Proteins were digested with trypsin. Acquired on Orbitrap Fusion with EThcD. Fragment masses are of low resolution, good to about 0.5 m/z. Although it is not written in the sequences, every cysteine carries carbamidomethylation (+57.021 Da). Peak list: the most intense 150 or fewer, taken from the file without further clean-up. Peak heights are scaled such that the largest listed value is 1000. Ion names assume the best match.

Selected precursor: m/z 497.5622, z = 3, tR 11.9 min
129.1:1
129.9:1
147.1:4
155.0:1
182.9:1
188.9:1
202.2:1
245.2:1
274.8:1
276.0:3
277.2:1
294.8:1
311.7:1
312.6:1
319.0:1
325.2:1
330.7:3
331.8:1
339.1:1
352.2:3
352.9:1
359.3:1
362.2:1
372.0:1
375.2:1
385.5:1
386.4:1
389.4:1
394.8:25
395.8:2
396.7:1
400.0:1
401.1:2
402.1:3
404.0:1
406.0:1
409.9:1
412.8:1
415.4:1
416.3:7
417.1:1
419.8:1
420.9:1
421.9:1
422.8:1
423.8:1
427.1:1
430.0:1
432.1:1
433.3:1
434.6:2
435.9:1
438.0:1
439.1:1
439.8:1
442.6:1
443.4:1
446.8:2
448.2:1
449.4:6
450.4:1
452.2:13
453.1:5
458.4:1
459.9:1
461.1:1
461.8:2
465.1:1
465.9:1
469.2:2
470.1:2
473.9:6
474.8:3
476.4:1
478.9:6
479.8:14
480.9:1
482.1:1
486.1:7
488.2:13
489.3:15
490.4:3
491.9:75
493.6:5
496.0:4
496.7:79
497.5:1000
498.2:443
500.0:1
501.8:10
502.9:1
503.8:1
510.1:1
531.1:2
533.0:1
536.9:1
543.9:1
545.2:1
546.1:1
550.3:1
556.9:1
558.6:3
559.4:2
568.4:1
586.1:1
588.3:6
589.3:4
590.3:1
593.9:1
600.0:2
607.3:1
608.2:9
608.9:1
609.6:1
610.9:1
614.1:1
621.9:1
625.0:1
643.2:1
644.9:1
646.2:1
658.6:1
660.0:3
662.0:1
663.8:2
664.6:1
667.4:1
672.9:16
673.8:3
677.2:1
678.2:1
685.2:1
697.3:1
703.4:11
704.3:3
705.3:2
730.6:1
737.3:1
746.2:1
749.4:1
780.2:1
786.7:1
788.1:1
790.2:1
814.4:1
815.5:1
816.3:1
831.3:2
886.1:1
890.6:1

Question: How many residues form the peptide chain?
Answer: Residue count: 13.

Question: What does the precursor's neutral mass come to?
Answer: First m/z − 1.00728, then × 3: 1489.665 Da.

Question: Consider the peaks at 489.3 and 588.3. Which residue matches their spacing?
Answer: The residue mass of valine (V) is 99.1, which matches the gap of 99.0.

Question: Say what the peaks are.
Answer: y1 147.1 | y4 489.3 | y5 588.3 | y6 703.4 | y7 831.3 | y7^2 416.3 | y8^2 473.9 | b7^2 394.8 | b8^2 452.2 | b9^2 501.8 | b11^2 608.2 | b12^2 672.9 | precursor-18^3 491.9

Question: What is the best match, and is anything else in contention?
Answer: RSGEDDQDVNVEK
Match probability: 85%
Close rivals: -

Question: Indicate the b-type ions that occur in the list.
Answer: b7, b8, b9, b11 and b12.